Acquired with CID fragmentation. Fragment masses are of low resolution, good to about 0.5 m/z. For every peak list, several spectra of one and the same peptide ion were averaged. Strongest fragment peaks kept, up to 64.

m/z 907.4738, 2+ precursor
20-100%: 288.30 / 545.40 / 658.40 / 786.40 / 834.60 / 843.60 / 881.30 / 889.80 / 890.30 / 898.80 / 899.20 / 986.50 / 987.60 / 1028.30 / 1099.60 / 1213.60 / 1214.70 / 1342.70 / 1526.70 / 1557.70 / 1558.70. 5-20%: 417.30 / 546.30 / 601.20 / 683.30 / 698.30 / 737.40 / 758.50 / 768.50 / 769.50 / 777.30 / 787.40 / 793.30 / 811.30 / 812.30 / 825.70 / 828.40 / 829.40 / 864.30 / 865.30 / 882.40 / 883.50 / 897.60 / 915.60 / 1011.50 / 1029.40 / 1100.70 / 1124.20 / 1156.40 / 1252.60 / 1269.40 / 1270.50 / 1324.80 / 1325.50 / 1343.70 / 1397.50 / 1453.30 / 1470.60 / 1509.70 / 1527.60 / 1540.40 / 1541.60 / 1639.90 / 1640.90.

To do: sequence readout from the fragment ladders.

Charge 2+ and m/z 907.4738 put the neutral mass of the precursor at 1812.933 Da.

y ladder, starting at 19.018 for water plus a proton, read from the C-terminus:
y2 288.30: +269.28 = a gap consistent with L/I + R
y3 417.30: +129.00 = E
y4 545.40: +128.10 = K/Q
y5 658.40: +113.00 = L/I
y6 786.40: +128.00 = K/Q
y7 915.60: +129.20 = E
y8 986.50: +70.90 = A
y9 1099.60: +113.10 = L/I
y10 1213.60: +114.00 = N
y11 1342.70: +129.10 = E
y12 1470.60: +127.90 = K/Q
y13 1557.70: +87.10 = S
Taking the last y ion from MH+ leaves 256.24 = a gap consistent with K/Q + K/Q

Take a proton (1.007) as the start and read the b series from the N-terminus:
b ion 601.20: +600.19 = a gap, not read here
b ion 828.40: +227.20 = a gap consistent with A + R, or K/Q + V, or L/I + N
b ion 1156.40: +328.00 = a gap, not read here
b ion 1526.70: +370.30 = a gap, not read here
b ion 1639.90: +113.20 = L/I
Spacing between the final b ion and MH+ minus water: 156.03 = R

From these steps alone: [256.24 Da]S(K/Q)ENLAE(K/Q)L(K/Q)ELR. Each L may be isoleucine.

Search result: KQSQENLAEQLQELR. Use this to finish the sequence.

256.24 Da is KQ, whose residues add up to 256.154.
The whole peptide comes to 1812.933 Da, against 1812.933 measured.

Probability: 99%
Peak assignments:
- y2, 288.30
- y3, 417.30
- y4, 545.40
- y4 iso1, 546.30
- b5, 601.20
- y5, 658.40
- b6-NH3, 698.30
- y6-H2O, 768.50
- y6, 786.40
- y6 iso1, 787.40
- b7, 828.40
- b7 iso1, 829.40
- y14-H2O++, 834.60
- y14++, 843.60
- parent-H2O++, 898.80
- y7, 915.60
- y8, 986.50
- y8 iso1, 987.60
- b9-NH3, 1011.50
- y9, 1099.60
- y9 iso1, 1100.70
- b10, 1156.40
- y10, 1213.60
- y10 iso1, 1214.70
- b11-NH3, 1252.60
- y11-H2O, 1324.80
- y11, 1342.70
- y11 iso1, 1343.70
- y12, 1470.60
- b13-NH3, 1509.70
- b13, 1526.70
- b13 iso1, 1527.60
- y13, 1557.70
- y13 iso1, 1558.70
- b14, 1639.90
- b14 iso1, 1640.90